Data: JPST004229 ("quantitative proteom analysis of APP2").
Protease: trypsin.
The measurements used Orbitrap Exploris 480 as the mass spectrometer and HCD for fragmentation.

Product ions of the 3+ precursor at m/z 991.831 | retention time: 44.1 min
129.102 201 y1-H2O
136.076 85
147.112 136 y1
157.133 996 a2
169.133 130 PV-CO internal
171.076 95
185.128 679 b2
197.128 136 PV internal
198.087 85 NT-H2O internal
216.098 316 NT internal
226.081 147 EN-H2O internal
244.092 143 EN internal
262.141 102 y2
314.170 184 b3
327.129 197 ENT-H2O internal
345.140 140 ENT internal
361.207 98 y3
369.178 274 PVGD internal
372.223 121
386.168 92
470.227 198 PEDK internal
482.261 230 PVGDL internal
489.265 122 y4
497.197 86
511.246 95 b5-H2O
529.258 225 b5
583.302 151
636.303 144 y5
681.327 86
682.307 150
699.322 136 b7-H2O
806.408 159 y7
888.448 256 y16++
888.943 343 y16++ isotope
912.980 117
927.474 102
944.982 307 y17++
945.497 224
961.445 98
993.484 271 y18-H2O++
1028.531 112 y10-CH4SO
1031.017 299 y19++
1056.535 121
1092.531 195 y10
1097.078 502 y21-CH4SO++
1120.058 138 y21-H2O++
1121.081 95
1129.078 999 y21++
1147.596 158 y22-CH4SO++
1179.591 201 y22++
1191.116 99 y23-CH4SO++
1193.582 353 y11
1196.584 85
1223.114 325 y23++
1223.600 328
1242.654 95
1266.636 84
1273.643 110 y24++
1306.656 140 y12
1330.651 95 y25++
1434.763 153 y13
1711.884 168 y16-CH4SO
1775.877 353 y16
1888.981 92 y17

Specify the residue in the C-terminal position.
It is lysine (K).

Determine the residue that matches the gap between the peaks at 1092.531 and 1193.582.
Subtraction gives 101.051, which matches the residue mass of threonine (T) (101.048).

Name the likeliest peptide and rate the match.
ALENTSTPVGDLPEDKLTTGQGLM[+15.9949]QVDK (confidence 99%)

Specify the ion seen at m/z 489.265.
The peak at m/z 489.265 is y4: the last 4 residues (QVDK), charge 1+.

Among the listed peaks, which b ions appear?
b2, b3 and b5.

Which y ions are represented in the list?
y1, y2, y3, y4, y5, y7, y10, y11, y12, y13, y16, y17, y19, y21, y22, y23, y24 and y25.